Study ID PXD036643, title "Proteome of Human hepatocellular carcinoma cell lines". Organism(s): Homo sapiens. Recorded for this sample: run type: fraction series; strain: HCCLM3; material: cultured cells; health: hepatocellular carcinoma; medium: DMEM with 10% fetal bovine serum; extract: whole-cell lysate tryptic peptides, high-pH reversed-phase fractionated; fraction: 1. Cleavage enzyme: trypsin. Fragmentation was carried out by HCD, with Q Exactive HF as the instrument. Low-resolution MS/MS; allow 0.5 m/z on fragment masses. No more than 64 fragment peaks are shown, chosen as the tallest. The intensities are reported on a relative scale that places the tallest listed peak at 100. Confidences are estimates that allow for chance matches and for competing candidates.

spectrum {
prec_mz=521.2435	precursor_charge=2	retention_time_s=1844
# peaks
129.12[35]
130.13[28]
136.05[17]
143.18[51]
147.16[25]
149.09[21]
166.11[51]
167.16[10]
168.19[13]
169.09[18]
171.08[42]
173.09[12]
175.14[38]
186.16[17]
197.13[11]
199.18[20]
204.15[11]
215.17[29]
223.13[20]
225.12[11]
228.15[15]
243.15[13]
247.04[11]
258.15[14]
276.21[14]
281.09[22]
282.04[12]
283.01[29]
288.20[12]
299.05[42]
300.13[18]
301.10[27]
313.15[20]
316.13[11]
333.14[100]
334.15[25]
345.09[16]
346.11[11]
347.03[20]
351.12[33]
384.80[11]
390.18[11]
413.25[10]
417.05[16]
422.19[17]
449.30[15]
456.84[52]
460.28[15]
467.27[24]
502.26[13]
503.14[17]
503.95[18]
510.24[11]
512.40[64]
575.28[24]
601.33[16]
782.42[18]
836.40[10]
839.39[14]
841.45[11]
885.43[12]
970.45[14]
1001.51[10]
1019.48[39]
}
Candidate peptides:
1. ELSDLESAR + a sodium ion in place of a proton (+21.982 Da) (site open) - 90%
Protein match: Multifunctional protein CAD (CAD, P27708)
Protein's organism: Homo sapiens
Ion assignments: 175.14 is y1 +R; 333.14 is y3 +SA; 575.28 is y5 +LE; 288.20 is y5^2+; 456.84 is y8^2+ +LSD(+21.98); 243.15 is b2 +EL; 467.27 is b4 +SD(+21.98); 228.15 is y2-H2O; 316.13 is y3-NH3; 225.12 is b2-H2O; 215.17 is a2; 512.40 is p-H2O^2+